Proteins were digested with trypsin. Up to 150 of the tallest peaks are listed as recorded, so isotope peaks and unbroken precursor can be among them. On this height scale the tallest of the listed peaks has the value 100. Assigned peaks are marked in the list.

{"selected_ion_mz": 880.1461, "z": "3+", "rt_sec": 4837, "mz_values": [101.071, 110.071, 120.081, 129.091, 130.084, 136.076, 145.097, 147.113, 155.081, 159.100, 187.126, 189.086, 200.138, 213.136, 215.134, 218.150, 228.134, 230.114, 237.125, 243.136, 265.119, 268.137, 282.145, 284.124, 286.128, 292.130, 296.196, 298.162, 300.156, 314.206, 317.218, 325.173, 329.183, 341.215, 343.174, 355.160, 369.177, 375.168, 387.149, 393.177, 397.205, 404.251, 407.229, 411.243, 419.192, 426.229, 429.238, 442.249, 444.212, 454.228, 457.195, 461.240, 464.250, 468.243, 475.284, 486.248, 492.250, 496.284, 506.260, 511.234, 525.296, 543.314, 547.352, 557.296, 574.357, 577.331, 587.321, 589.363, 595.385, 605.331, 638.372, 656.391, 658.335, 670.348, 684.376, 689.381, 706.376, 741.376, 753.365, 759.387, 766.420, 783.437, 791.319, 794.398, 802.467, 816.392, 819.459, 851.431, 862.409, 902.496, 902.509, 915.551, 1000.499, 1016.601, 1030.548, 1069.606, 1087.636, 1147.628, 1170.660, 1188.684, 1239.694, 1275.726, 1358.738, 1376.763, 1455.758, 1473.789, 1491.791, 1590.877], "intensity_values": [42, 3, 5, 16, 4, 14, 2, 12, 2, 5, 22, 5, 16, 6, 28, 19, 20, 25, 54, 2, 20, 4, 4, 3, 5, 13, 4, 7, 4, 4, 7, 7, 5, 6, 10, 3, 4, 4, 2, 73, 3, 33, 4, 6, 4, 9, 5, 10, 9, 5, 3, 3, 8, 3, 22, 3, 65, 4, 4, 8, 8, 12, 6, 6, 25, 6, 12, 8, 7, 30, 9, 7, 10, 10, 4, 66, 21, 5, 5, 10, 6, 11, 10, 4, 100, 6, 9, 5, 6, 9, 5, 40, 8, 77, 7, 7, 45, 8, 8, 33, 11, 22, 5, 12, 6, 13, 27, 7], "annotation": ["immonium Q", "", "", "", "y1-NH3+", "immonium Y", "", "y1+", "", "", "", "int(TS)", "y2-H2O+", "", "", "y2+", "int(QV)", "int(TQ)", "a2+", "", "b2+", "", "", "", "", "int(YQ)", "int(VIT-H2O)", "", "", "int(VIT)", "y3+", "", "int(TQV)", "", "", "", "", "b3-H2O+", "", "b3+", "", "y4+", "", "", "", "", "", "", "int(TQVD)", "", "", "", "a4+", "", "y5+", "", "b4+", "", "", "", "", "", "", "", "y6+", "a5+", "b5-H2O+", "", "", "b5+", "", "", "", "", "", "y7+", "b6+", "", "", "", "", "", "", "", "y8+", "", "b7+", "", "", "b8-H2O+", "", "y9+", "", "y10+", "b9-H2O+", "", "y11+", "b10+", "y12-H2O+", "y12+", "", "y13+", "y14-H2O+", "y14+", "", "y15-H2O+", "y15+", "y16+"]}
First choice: TYQVITLTQVDTSTATLLDVASVAK
Confidence in the match: high, 99%
Calculated monoisotopic mass: 2637.4113 Da | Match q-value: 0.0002 | Measured neutral mass: 2637.416 Da | Residues the ladder does not order: T1-Y2, T8-Q9